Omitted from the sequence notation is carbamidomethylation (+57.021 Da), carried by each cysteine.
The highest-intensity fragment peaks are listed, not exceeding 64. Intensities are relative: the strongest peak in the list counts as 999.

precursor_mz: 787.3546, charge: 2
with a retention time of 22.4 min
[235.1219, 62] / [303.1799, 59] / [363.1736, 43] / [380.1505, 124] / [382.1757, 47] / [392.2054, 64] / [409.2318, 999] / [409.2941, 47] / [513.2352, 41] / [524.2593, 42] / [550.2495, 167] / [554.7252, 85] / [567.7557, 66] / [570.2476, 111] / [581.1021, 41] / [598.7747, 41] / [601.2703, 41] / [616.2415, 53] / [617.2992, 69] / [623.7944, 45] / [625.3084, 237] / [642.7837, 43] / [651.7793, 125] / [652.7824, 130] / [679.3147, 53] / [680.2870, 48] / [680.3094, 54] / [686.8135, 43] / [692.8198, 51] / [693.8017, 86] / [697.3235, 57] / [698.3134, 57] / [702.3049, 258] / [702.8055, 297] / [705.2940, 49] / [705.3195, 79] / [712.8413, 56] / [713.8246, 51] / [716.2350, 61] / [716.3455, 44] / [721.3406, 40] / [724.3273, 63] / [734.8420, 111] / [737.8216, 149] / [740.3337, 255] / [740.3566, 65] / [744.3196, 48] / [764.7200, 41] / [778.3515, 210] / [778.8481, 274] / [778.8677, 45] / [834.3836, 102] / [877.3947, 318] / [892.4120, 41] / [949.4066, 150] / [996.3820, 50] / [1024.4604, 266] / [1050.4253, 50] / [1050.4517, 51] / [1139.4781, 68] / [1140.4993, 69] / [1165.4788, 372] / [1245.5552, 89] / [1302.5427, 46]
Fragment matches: 392.2054: y3-NH3; 409.2318: y3; 524.2593: y4; 550.2495: b5; 570.2476: y9^2; 625.3084: y5; 642.7837: y10-H2O^2; 651.7793: y10^2; 679.3147: b6-H2O; 697.3235: b6; 702.3049: y11^2; 702.8055: y11^2 isotope; 737.8216: y12^2; 740.3337: y6; 778.3515: prec-H2O^2; 778.8481: prec-NH3^2; 834.3836: b7; 877.3947: y7; 949.4066: b8; 1024.4604: y8; 1050.4517: b9; 1139.4781: y9; 1165.4788: b10; 1302.5427: y10
Putative peptide: VATYDFHDTDPHR, 99%
Modified residues: none
Formula: C69H96N20O23
Calculated mass: 1572.6957 Da
Intensity explained: 66%
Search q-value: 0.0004

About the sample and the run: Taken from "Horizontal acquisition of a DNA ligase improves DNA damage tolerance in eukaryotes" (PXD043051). Source organism: Adineta vaga. Experimental condition: material: whole animal soluble protein extract. The enzyme used for digestion was trypsin. The instrument used was timsTOF Pro.